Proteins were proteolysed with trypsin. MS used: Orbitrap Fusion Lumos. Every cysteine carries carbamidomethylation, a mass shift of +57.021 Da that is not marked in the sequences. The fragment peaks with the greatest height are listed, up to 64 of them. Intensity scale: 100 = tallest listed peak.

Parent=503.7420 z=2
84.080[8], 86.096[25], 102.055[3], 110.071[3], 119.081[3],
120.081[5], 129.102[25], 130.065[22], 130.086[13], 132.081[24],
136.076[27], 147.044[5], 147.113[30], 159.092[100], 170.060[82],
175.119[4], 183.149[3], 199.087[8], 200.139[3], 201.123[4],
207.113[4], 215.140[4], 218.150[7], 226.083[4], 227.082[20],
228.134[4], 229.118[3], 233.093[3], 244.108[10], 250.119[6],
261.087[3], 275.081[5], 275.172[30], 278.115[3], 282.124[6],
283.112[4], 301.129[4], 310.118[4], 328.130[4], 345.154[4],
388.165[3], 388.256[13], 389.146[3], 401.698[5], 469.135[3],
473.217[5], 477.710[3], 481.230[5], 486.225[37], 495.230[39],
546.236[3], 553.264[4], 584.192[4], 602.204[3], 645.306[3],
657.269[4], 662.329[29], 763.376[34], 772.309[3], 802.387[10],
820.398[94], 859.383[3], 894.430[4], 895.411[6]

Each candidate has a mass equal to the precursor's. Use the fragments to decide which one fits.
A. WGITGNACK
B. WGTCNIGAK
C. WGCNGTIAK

Best fit: B
Series b and y, matched ions: 4 for A, 9 for B and 5 for C.

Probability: 99%
Fragment matches: y(1) (147.113), y(2) (218.150), y(3) (275.172), y(4) (388.256), y(6) (662.329), y(7) (763.376), y(8) (820.398), b(2) (244.108), b(3) (345.154), y(1)-H2O (129.102), y(1)-NH3 (130.086), y(2)-H2O (200.139), y(2)-NH3 (201.123), y(6)-NH3 (645.306), y(8)-H2O (802.387), y(8)-H2O²⁺ (401.698), b(5)-NH3 (602.204), b(7)-NH3 (772.309), precursor-NH3²⁺ (495.230), internal-NI (228.134), internal-CN (275.081), internal-CNI (388.165), imm. K-NH3 (84.080), imm. L/I (86.096), imm. W (159.092)